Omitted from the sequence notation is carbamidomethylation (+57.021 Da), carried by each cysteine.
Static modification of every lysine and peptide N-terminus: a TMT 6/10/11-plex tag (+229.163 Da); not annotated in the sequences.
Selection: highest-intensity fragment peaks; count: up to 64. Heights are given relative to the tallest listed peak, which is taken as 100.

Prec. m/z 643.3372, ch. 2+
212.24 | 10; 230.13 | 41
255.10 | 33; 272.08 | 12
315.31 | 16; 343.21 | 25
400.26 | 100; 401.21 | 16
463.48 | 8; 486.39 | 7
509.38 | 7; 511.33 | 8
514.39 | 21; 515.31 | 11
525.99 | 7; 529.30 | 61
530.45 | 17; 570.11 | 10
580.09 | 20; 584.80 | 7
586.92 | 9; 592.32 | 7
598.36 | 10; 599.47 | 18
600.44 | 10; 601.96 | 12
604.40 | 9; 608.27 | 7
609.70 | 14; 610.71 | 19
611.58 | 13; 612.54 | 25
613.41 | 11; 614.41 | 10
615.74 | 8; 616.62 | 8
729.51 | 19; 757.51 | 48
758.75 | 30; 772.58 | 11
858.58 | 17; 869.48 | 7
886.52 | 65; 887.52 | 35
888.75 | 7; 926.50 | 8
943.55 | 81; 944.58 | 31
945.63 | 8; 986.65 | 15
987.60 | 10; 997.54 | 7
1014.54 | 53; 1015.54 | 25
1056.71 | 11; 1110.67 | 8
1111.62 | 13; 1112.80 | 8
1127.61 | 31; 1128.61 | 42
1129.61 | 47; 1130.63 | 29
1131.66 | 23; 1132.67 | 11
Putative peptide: LGNNEEGAPR (prob. 0.99)
Modified residues: only the fixed ones
Chemical formula: C50[13C]4H89N16[15N]O19
Calculated mass: 1284.6625 Da
Share of listed intensity explained: 46%
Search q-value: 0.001
Residues whose order the peaks leave open: L1-N3, N4-E5, G7-A8
Identified fragments: y2 = 272.08 | a1 = 315.31 | y3 or b1 = 343.21 | y4 = 400.26 | y4 13C = 401.21 | a3 = 486.39 | y5-H2O = 511.33 | b3 = 514.39 | y5 = 529.30 | y5 13C = 530.45 | a5 = 729.51 | b5 = 757.51 | y8 or b6 = 886.52 | b7-NH3 = 926.50 | y9 or b7 = 943.55 | b8-NH3 = 997.54 | b8 = 1014.54 | b8 13C = 1015.54 | b9 = 1111.62 | b9 13C = 1112.80

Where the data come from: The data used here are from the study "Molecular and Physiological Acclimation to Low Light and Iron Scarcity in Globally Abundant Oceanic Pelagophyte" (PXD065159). Sample species: Pelagomonas calceolata. Sample conditions: strain: CCMP1756; material: cells; medium: Aquil synthetic seawater; mixed conditions: iron replete, deplete and resupply at high and low light, day and night, plus pooled reference; fraction: 10. For digestion, trypsin was used. The spectra come from LTQ Orbitrap Velos, and fragmentation was by CID. Fragment masses are of low resolution, good to about 0.5 m/z.